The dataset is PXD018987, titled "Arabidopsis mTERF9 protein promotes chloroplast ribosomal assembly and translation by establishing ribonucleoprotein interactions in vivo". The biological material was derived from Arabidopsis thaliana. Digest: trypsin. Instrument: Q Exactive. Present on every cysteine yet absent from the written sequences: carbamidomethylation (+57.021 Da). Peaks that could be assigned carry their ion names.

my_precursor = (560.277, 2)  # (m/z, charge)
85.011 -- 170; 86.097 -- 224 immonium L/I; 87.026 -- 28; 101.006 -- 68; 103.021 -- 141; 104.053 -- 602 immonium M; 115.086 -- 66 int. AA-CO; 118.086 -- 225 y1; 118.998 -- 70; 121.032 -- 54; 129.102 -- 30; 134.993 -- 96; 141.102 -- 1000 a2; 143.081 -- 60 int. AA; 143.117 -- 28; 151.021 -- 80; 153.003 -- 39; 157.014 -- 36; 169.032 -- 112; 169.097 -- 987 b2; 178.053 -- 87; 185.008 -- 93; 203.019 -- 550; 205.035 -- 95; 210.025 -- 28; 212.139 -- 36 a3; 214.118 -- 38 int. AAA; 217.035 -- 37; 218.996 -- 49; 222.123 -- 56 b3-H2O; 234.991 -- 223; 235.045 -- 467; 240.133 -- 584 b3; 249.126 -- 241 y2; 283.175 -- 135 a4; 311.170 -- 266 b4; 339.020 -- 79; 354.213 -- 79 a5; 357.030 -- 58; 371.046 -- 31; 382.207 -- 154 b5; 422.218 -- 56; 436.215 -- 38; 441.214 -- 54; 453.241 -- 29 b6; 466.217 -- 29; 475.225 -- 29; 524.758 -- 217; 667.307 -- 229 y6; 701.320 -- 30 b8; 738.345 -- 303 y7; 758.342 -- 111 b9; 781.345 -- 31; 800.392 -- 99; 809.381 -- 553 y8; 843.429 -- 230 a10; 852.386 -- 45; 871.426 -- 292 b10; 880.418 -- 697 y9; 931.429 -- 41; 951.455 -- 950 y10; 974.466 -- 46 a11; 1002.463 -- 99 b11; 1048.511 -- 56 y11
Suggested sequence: APAAAAPEGLMV, carrying a sodium ion in place of a proton (+21.982 Da) at an undetermined site - strong, 90%